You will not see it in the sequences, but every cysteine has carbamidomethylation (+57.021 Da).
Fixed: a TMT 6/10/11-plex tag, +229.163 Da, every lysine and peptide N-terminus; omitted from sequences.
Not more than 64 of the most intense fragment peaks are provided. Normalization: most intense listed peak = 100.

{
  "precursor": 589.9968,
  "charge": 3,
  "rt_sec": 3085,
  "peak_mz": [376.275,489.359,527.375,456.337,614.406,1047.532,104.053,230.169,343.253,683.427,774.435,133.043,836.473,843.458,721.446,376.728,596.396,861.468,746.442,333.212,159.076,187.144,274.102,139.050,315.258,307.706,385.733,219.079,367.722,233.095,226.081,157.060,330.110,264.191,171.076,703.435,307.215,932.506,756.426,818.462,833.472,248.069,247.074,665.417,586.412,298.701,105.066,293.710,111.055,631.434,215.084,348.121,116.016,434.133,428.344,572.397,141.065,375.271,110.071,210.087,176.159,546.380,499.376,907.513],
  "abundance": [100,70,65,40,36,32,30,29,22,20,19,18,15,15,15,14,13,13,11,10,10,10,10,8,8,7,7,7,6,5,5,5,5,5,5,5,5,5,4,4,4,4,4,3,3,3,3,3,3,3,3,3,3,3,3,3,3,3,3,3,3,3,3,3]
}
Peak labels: 376.28 y1, 489.36 y2, 721.45 y4, 836.47 y5, 907.51 y6, 343.25 b1, 456.34 b2, 527.38 b3, 614.41 b4, 774.44 b5, 861.47 b6, 932.51 b7, 1047.53 b8, 572.40 y3-H2O, 703.44 y4-H2O, 818.46 y5-H2O, 596.40 b4-H2O, 756.43 b5-H2O, 843.46 b6-H2O, 315.26 a1, 428.34 a2, 499.38 a3, 586.41 a4, 746.44 a5, 833.47 a6, 141.07 internal AS-H2O, 159.08 internal AS, 215.08 internal MT-H2O, 219.08 internal DM-CO, 233.10 internal MT, 247.07 internal DM, 248.07 internal SC, 274.10 internal SAD, 330.11 internal DMT-H2O, 348.12 internal DMT, 434.13 internal CSAD, 104.05 imm. M, 133.04 imm. C(cam), 230.17 whole tag
Suggested sequence: LLASCSADMTIK
Estimated confidence: 0.99
Formula: C70[13C]8H136N16[15N]2O23S2
Monoisotopic mass: 1766.9676 Da
Error: +0.5 ppm
Bond coverage: 10 of 11
Protein: Platelet-activating factor acetylhydrolase IB subunit beta (PAFAH1B1, P43034)
Location: 164-175
Protein's organism: Homo sapiens
Measured neutral mass: 1766.969 Da
Order not fixed by the main ion series: M9-T10

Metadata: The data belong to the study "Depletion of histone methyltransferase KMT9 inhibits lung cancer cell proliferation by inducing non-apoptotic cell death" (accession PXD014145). Organism of origin: Homo sapiens. Experimental condition: strain: A549; material: cells; time: 3 days after transfection; medium: DMEM with 10% fetal calf serum; mixed conditions: siControl and siKMT9alpha knock-down, 4 replicates each. For digestion, trypsin was used. The instrument in this experiment was Q Exactive; ions were fragmented by HCD.